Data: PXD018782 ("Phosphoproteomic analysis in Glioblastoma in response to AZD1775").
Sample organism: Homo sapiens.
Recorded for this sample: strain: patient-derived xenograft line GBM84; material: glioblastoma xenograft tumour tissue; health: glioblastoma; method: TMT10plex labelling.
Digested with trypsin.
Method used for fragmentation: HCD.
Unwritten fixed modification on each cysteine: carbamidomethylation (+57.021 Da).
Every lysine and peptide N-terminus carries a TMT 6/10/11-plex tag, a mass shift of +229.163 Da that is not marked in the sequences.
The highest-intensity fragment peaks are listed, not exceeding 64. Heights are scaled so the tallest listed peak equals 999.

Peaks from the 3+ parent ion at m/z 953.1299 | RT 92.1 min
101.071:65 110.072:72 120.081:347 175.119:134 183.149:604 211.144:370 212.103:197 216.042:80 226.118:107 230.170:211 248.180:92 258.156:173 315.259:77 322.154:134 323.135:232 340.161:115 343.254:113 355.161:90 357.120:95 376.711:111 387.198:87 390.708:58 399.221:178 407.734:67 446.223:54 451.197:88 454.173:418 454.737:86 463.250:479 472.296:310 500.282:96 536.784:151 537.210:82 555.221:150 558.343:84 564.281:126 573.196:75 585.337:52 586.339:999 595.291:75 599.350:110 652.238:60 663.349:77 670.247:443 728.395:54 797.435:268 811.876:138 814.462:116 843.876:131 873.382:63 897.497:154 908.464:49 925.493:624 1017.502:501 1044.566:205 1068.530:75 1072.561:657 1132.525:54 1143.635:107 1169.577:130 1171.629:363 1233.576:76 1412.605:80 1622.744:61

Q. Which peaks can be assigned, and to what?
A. {"175.12": "y1 +R", "322.15": "y2 +M(+15.99)", "451.20": "y3 +E", "564.28": "y4 +L", "663.35": "y5 +V", "1017.50": "y8 +PQE", "1132.53": "y9 +D", "1233.58": "y10 +T", "843.88": "y13++ +PLY(+79.97)", "343.25": "b1 +I", "472.30": "b2 +E", "586.34": "b3 +N", "797.44": "b5 +PN", "925.49": "b6 +Q", "1072.56": "b7 +F", "1171.63": "b8 +V", "258.16": "y2-CH4SO", "387.20": "y3-CH4SO", "500.28": "y4-CH4SO", "599.35": "y5-CH4SO", "728.40": "y6-CH4SO", "1068.53": "y9-CH4SO", "1169.58": "y10-CH4SO", "1412.61": "y11-CH4SO", "1622.74": "y13-CH4SO", "811.88": "y13-CH4SO++", "908.46": "b6-NH3", "315.26": "a1", "558.34": "a3", "897.50": "a6", "1044.57": "a7", "1143.64": "a8", "183.15": "PL-CO internal", "211.14": "PL internal", "212.10": "NP internal", "226.12": "PQ internal", "340.16": "PNQ internal", "355.16": "PQE internal", "357.12": "LY(+79.97) internal", "454.17": "PLY(+79.97) internal", "555.22": "PLY(+79.97)T internal", "573.20": "LY(+79.97)TD internal", "670.25": "PLY(+79.97)TD internal", "101.07": "Imm-Q", "120.08": "Imm-F", "216.04": "Imm-Y(ph)", "230.17": "whole tag"}

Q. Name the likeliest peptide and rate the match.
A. IENPNQFVPLY(+79.97)TDPQEVLEM(+15.99)R [98%]